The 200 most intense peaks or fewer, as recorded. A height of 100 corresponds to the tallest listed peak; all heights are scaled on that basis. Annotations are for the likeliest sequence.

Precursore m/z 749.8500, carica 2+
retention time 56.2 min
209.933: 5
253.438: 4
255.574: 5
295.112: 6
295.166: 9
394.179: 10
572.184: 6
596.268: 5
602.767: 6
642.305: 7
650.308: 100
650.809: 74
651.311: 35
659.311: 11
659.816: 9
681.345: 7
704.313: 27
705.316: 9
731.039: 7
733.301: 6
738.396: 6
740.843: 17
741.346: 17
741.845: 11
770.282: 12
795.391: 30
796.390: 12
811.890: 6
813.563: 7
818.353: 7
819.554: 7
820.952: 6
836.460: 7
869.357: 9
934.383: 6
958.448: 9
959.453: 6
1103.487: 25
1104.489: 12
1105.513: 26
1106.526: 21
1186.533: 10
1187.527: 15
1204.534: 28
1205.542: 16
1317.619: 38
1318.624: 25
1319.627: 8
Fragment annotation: 295.17 = y2 +LY, 681.35 = y6, 795.39 = y7 +N, 958.45 = y8 +Y, 1105.51 = y9 +F, 295.11 = b2 +YM, 394.18 = b3 +V, 704.31 = b5 +FY, 818.35 = b6 +N, 1103.49 = b9 +DGL, 1204.53 = b10 +T, 1317.62 = b11 +L, 1186.53 = b10-H2O, 740.84 = parent-H2O++, 705.32 = b5 M+1, 741.35 = parent-H2O++ M+1, 741.85 = parent-H2O++ M+2, 796.39 = y7 M+1, 959.45 = y8 M+1, 1104.49 = b9 M+1, 1205.54 = b10 M+1, 1318.62 = b11 M+1, 1319.63 = b11 M+2
Proposed peptides:
- YMVFYNDGLTLY: 99%
Modified residues: none
Molecular formula: C72H99N13O20S
Bond coverage: 8 of 11
Specificity: one end was not made by the enzyme

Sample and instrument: The sample originates from Staphylococcus aureus. Sample conditions: strain: USA300 JE2; material: cells; medium: tryptic soy agar with 100 mM MgCl2; time: 24 h growth; extract: streptavidin enrichment of probe-labelled proteins. Digestion of the proteins employed trypsin. The peptide ions were fragmented by CID; the mass spectrometer was LTQ Orbitrap.